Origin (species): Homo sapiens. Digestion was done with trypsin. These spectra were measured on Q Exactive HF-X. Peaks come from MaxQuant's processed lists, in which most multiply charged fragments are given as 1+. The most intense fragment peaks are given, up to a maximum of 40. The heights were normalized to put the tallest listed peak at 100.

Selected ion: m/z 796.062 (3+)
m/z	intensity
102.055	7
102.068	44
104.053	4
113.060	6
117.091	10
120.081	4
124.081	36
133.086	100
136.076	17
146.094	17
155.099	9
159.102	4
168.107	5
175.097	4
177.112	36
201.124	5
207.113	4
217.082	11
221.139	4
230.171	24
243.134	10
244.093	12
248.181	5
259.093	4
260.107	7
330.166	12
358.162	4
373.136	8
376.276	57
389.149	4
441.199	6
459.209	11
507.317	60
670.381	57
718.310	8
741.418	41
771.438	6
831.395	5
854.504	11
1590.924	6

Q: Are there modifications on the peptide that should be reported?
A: Yes, namely a TMT 6/10/11-plex tag on K18.

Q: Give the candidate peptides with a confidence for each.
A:
1. TDLEMQIESLNEELAYMK(+229.16) (prob. 99%)

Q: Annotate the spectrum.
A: 507.317 = y_2 | 670.381 = y_3 | 376.276 = y_1 | 741.418 = y_4 | 230.171 = whole tag | 136.076 = Y immonium | 330.166 = b_3 | 244.093 = int. NE | 217.082 = b_2 | 459.209 = b_4 | 854.504 = y_5 | 243.134 = int. LE | 718.310 = b_6 | 373.136 = int. NEE | 260.107 = int. MQ | 102.055 = E immonium | 441.199 = b_4-H2O | 831.395 = b_7 | 201.124 = int. SL | 389.149 = int. EMQ | 104.053 = M immonium | 259.093 = int. EE | 358.162 = int. DLE

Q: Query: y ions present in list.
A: y1, y2, y3, y4 and y5.

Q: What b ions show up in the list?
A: b2, b3, b4, b6 and b7.

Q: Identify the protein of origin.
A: Keratin, type I cytoskeletal 12 (KRT12, Q99456), residues 247 to 264; the same sequence is also encoded elsewhere (other genes: 1).

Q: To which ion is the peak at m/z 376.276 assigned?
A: Identity of m/z 376.276: y_1 - the last residue (K), charge 1+.